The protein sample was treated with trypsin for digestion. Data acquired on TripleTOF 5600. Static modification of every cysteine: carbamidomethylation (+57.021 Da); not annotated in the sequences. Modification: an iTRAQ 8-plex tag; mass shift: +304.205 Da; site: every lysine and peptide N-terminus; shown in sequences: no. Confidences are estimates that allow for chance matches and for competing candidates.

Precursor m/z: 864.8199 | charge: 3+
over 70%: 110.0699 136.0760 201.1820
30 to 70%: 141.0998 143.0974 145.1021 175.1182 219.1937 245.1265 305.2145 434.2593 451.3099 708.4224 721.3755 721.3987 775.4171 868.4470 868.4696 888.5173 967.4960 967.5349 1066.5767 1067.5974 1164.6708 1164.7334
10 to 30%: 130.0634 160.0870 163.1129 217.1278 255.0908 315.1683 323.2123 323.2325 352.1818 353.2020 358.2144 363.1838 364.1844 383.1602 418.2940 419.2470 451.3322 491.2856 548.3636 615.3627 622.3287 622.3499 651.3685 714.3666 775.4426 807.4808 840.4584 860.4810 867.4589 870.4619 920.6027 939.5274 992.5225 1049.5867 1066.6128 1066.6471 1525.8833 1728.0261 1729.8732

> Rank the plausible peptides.
- EGMVFVVPAGHPFLVGAEK - 0.99

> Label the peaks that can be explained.
H immonium	110.0699
b(1)+	434.2593
y(1)+	451.3099
b(2)+	491.2856
b(3)+	622.3287
y(9)++	651.3685
y(4)+	708.4224
b(4)+	721.3755
y(5)+	807.4808
b(5)+	868.4470
b(6)+	967.5349
b(7)+	1066.5767
y(8)+	1164.6708

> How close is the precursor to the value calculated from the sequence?
The mass error is -0.6 ppm, as the calculated m/z is 864.8205.

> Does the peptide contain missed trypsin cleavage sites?
No site was missed.

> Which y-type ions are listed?
y1, y4, y5, y8 and y9.

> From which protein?
Cupin type-1 domain-containing protein (Ahy_B06g079954, A0A444YGS2), residues 378 to 396.